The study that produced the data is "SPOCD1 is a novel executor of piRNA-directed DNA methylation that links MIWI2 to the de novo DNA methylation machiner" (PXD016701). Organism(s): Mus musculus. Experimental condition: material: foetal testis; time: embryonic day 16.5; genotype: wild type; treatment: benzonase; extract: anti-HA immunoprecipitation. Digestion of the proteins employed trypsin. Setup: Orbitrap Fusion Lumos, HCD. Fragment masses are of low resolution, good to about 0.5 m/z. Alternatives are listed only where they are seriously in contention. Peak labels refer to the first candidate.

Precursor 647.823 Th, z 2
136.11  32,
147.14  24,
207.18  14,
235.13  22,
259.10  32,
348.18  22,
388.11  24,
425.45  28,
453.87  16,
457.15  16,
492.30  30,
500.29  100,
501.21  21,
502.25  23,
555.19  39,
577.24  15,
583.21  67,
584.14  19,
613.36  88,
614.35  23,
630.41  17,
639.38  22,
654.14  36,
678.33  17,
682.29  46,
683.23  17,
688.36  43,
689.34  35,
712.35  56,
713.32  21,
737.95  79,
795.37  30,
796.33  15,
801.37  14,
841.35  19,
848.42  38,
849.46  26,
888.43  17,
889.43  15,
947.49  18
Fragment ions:
136.11	immonium Y
425.45	y7++
453.87	y8++
500.29	y4
501.21	y4 isotope
583.21	b5
584.14	b5 isotope
613.36	y5
614.35	y5 isotope
682.29	b6
683.23	b6 isotope
712.35	y6
713.32	y6 isotope
795.37	b7
796.33	b7 isotope
849.46	y7
888.43	y8-H2O
ID: [Gln->pyro-Glu]-QYNGHVLPMPR (prob. 99%)
PTMs: cyclisation to pyroglutamate on the N-terminus; Molecular formula: C58H87N17O15S; Calculated monoisotopic mass: 1293.6288 Da; Share of listed intensity explained: 50%; Source protein: Peroxidasin homolog (Pxdn, Q3UQ28); Residues: 783-793; Order taken from the database: Q1-N3, P8-R11